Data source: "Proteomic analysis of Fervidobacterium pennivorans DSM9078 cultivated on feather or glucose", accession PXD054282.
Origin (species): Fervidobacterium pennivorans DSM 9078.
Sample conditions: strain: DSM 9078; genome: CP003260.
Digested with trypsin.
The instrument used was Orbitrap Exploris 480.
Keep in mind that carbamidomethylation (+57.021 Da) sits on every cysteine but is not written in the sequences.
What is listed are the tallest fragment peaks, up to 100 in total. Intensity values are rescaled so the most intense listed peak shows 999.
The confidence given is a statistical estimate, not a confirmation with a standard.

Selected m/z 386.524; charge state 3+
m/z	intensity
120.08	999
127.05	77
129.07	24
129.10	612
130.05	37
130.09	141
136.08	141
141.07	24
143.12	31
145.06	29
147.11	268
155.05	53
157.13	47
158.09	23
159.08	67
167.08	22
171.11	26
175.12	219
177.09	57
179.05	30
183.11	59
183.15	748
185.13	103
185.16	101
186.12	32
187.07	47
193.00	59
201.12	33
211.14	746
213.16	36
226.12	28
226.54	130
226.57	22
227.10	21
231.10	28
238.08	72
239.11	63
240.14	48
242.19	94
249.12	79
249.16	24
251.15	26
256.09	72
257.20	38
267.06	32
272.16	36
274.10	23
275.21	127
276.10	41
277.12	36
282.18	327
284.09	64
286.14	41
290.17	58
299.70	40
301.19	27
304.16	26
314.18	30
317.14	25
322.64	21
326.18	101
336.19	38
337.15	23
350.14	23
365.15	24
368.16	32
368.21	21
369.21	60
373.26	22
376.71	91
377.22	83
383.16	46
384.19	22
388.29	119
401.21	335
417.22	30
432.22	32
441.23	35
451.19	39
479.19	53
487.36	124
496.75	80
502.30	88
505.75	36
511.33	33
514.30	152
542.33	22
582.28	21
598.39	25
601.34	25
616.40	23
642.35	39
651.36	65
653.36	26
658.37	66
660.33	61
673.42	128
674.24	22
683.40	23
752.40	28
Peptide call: FEETHLPER
Match confidence: favoured
Also possible: FEETHIPER (outside chance)
Measured neutral mass: 1156.550 Da
Interpreted peaks (first sequence): 120.08 (immonium F); 158.09 (y1-NH3); 175.12 (y1); 249.12 (a2); 277.12 (b2); 304.16 (y2); 322.64 (b5++); 326.18 (y5++); 350.14 (ETH-H2O internal); 368.16 (ETH internal); 376.71 (y6++); 384.19 (y3-NH3); 401.21 (y3); 432.22 (y7-H2O++); 441.23 (y7++); 496.75 (y8-H2O++); 505.75 (y8++); 514.30 (y4); 651.36 (y5); 752.40 (y6)